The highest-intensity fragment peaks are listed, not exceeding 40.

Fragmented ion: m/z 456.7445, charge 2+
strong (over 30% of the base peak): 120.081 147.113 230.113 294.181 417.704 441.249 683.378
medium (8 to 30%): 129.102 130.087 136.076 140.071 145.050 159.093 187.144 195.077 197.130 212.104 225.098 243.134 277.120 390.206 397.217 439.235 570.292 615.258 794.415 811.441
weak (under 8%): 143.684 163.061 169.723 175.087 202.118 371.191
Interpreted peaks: imm F at 120.081 | y1-18 at 129.102 | y1-17 at 130.087 | y1 at 147.113 | a2 at 202.118 | b2-18 at 212.104 | b2 at 230.113 | int. LE at 243.134 | int. EF at 277.120 | y2 at 294.181 | int. QLE at 371.191 | y6-18^2 at 397.217 | y3 at 441.249 | y4 at 570.292 | y5 at 683.378 | y6-17 at 794.415 | y6 at 811.441
Candidate: TQLEFFK (99%)
Mods: none
Chemical formula: C44H65N9O12
Calculated monoisotopic mass: 911.4753 Da
Bonds covered: 6 of 6
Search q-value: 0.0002
Order taken from the database: none

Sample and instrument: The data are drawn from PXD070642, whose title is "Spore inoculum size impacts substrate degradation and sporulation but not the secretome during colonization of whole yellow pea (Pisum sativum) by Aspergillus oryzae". Species listed for the study: Lathyrus oleraceus and Aspergillus oryzae RIB40. Sample conditions: material: aqueous extract of colonized pea; time: 7 days; medium: whole yellow pea (solid-state fermentation). Digest: trypsin. Note that the instrument was Orbitrap Exploris 480.